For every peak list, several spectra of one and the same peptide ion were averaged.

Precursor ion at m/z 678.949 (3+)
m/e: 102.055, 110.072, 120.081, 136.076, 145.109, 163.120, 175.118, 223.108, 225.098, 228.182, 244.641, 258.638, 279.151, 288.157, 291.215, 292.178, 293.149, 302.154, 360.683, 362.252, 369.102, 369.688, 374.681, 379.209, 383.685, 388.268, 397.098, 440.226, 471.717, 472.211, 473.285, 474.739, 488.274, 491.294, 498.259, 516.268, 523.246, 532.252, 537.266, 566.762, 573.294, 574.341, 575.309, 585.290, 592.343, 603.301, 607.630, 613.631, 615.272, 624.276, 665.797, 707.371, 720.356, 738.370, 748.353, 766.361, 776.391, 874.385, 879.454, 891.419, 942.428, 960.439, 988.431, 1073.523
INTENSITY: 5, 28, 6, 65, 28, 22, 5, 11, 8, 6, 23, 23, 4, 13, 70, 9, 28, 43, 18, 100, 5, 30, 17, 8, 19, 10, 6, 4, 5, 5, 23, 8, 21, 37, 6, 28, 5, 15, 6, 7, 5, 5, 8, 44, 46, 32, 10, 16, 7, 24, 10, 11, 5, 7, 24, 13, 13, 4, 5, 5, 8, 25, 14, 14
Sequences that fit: {"[iTRAQ4plex]-FSHSYLS[Phospho]DS[Phospho]DTEAK[iTRAQ4plex]": "99%"}
Modified residues: an iTRAQ 4-plex tag on the N-terminus, phosphorylation on S7, phosphorylation on S9 and an iTRAQ 4-plex tag on K14 | Explained intensity: 71% | Source protein: Unconventional myosin-XVIIIa (Myo18a, Q9JMH9) | Position in protein: 2031-2044 | Taxon: Mus musculus | Residues the ladder does not order: S7-S9
Peaks accounted for:
immonium E 102.055
immonium H 110.072
immonium F 120.081
immonium Y 136.076
cleaved tag 145.109
int(SH) 225.098
b3++ 258.638
y1+ 291.215
b1+ 292.178
b4-H2O++ 293.149
b4++ 302.154
y2+ 362.252
b5-H2O++ 374.681
b2+ 379.209
b5++ 383.685
b6++ 440.226
y3-H2O+ 473.285
b7-H3PO4++ 474.739
a3+ 488.274
y3+ 491.294
b3-H2O+ 498.259
b3+ 516.268
b8-H3PO4++ 532.252
a4+ 575.309
b4-H2O+ 585.290
y4+ 592.343
b4+ 603.301
y5+ 707.371
a5+ 738.370
b5-H2O+ 748.353
b5+ 766.361
y6-H3PO4+ 776.391
b6+ 879.454
y7-H3PO4+ 891.419

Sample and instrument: The sample was prepared from Mus musculus. How were the ions fragmented? By HCD.